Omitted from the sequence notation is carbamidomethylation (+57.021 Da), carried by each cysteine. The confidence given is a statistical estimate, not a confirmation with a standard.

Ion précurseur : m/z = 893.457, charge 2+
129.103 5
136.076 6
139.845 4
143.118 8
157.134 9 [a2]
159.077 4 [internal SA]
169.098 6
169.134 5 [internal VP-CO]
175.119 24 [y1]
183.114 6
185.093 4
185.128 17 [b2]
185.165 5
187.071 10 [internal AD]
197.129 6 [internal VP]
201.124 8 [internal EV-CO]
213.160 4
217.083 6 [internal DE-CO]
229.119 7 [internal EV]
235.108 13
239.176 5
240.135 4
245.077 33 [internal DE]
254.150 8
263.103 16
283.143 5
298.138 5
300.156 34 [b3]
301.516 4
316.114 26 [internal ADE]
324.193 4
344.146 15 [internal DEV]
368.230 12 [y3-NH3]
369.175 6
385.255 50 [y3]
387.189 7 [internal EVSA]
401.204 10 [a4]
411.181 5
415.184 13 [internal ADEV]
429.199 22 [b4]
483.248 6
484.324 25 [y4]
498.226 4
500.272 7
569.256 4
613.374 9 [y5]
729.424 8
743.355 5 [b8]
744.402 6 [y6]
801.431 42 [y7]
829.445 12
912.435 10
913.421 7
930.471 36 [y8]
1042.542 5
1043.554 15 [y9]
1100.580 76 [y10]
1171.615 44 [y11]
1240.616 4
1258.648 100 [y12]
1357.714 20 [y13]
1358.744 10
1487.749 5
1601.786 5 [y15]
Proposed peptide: LADEVSAGLEGMEVPLR (prob. 99%)
Calculated mass: 1784.8978 Da
Cleavages seen: 14 of 16
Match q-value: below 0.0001
Protein match: 4-hydroxy-3-methylbut-2-en-1-yl diphosphate synthase (flavodoxin) (ispG, A0ABY6IEX4)
Position in protein: 293-309
Species: Streptomyces peucetius
Measured neutral mass: 1784.899 Da

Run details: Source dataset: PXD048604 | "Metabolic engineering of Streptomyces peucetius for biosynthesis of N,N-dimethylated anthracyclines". The sample is from Streptomyces peucetius subsp. caesius. The enzyme used for digestion was trypsin. These are HCD spectra acquired on Q Exactive HF.